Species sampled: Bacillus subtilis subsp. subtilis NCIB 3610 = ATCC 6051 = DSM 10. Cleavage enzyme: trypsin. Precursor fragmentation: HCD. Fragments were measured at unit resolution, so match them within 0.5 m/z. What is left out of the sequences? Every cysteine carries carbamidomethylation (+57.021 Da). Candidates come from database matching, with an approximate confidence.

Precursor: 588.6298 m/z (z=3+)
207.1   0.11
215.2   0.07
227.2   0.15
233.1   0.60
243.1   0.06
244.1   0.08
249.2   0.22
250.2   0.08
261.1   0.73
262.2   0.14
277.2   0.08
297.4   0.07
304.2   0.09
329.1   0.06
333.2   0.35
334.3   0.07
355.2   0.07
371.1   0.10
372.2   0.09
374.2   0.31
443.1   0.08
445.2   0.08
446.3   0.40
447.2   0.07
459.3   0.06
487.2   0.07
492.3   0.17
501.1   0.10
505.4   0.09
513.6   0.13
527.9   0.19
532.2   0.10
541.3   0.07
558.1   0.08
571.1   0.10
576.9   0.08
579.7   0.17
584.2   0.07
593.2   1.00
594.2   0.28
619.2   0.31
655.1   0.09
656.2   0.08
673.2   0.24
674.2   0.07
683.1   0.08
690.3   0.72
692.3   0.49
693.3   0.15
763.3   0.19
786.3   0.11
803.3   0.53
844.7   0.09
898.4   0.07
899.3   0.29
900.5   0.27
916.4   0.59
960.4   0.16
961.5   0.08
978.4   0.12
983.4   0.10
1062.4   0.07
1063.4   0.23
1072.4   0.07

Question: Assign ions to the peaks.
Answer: y3 +ASR = 333.2, y4 +L = 446.3, y5 +F = 593.2, y5(2+) = 297.4, y6 +V = 692.3, y7 +A = 763.3, y10 +GGT = 978.4, b2 +WG = 244.1, b4 +QA = 443.1, b5 +D = 558.1, b6 +D = 673.2, b7 +I = 786.3, b10(2+) +GGT = 501.1, b11 +A = 1072.4, b3-NH3 = 355.2, b5-NH3 = 541.3, b6-H2O = 655.1, b10-H2O = 983.4, b10-H2O(2+) = 492.3, b11-H2O(2+) = 527.9, y4 M+1 = 447.2, y5 M+1 = 594.2, b6 M+1 = 674.2, y6 M+1 = 693.3

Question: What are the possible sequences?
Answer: WGQADDIGGTAVFLASR (99%)

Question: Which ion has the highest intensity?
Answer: m/z 593.2 = y5; the last 5 residues (FLASR), charge 1+.

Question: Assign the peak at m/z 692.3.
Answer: m/z 692.3 is labelled y6, which refers to the last 6 residues (VFLASR), charge 1+.

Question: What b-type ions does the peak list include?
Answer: b2, b4, b5, b6, b7, b10 and b11.